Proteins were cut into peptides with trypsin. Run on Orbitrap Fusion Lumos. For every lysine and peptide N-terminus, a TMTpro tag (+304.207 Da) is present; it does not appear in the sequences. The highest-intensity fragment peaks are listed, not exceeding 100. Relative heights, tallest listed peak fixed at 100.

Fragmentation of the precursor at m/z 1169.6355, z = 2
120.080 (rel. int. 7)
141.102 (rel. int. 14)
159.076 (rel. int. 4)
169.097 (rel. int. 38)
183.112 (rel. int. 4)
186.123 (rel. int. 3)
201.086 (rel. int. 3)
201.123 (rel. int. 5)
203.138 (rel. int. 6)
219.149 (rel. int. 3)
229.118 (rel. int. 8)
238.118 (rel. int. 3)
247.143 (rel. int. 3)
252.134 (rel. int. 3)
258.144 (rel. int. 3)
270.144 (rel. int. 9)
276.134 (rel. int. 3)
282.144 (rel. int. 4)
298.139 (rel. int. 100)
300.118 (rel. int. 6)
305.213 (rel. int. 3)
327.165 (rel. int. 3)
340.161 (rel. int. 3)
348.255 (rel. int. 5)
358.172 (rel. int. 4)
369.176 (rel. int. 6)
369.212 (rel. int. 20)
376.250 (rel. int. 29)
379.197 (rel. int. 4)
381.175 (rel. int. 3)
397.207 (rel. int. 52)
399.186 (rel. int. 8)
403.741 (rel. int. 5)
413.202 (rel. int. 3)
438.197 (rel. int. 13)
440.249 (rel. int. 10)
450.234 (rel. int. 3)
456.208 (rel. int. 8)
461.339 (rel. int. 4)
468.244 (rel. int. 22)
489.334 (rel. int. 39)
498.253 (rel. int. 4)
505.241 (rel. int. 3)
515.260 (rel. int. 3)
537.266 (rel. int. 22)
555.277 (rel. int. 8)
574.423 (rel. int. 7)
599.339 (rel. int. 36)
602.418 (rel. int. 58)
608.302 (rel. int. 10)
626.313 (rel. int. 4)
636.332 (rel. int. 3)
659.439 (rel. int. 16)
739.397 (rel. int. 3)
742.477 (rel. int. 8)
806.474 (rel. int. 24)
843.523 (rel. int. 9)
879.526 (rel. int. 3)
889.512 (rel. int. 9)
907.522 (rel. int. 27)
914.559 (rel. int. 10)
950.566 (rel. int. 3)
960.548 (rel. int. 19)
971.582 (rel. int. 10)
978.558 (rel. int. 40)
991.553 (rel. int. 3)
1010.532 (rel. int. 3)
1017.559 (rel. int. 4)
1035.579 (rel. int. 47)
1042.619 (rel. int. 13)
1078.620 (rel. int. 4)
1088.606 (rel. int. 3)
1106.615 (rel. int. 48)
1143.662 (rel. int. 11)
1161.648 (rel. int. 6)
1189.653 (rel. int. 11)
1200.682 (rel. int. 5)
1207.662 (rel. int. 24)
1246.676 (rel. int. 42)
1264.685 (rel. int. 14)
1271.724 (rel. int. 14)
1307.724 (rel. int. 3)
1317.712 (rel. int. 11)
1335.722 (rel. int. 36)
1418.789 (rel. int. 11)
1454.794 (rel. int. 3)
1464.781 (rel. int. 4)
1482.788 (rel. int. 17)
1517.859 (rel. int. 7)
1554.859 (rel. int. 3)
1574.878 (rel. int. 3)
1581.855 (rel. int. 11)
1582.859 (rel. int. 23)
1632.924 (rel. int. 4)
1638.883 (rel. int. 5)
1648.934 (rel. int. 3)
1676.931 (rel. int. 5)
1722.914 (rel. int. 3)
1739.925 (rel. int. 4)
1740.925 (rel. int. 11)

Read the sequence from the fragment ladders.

The precursor ion at m/z 1169.6355 carries charge 2+, so its neutral mass is 2337.256 Da.

b ions read from the N-terminal end; the starting point is a proton (1.007):
b1 376.250: +375.243 = A with the terminal +304.21
b2 489.334: +113.084 = L/I
b3 602.418: +113.084 = L/I
b4 659.439: +57.021 = G
b5 806.474: +147.035 = M(+15.99)
b6 907.522: +101.048 = T
b7 978.558: +71.036 = A
b8 1035.579: +57.021 = G
b9 1106.615: +71.036 = A
b10 1207.662: +101.047 = T
b11 1264.685: +57.023 = G
b12 1335.722: +71.037 = A
b13 1482.788: +147.066 = F
b14 1581.855: +99.067 = V
b15 1638.883: +57.028 = G
b16 1739.925: +101.042 = T
Difference between MH+ less water and the last b ion: 580.33 = an unresolved gap

That gives ALLGM[+15.9949]TAGATGAFVGT<580.33>; these steps do not settle the rest. L is written for L/I.

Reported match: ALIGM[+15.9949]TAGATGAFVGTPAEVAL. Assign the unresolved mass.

Gap 580.33 -> PAEVAL (580.322)
Peptide mass: 2337.257 Da (calculated).

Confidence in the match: 99%
Peak identities: 298.139 is int. PAE, 602.418 is b3+, 397.207 is int. PAEV, 1106.615 is b9+, 1035.579 is b8+, 1246.676 is b11-H2O+, 978.558 is b7+, 489.334 is b2+, 169.097 is int. PA, 1335.722 is b12+, 599.339 is y6+, 376.250 is b1+, 907.522 is b6+, 1207.662 is b10+, 806.474 is b5+, 468.244 is int. PAEVA, 960.548 is b7-H2O+, 1482.788 is b13+, 659.439 is b4+, 1264.685 is b11+, 141.102 is int. PA-CO, 1271.724 is b12-CH4SO+, 1042.619 is b9-CH4SO+, 1189.653 is b10-H2O+, 1418.789 is b13-CH4SO+, 1317.712 is b12-H2O+, 1581.855 is b14+, 1143.662 is b10-CH4SO+, 971.582 is b8-CH4SO+, 914.559 is b7-CH4SO+, 889.512 is b6-H2O+, 270.144 is int. TPA, 843.523 is b6-CH4SO+, 399.186 is int. TPAE, 742.477 is b5-CH4SO+, 229.118 is int. EV, 574.423 is a3+, 1517.859 is b14-CH4SO+, 120.080 is F immonium, 203.138 is y2+, 1200.682 is b11-CH4SO+, 348.255 is a1+, 201.123 is int. EV-CO, 1638.883 is b15+, 1739.925 is b16+, 159.076 is int. TG, 1078.620 is a9+, 461.339 is a2+, 1464.781 is b13-H2O+, 1307.724 is a12+, 219.149 is int. FV-CO, 201.086 is int. AE, 305.213 is whole tag, 276.134 is int. GAF, 327.165 is int. GTPA, 1454.794 is a13+, 1088.606 is b9-H2O+, 739.397 is y8-H2O+, 879.526 is a6+, 252.134 is int. TPA-H2O, 258.144 is int. VGT, 950.566 is a7+, 247.143 is int. FV, 1574.878 is b15-CH4SO+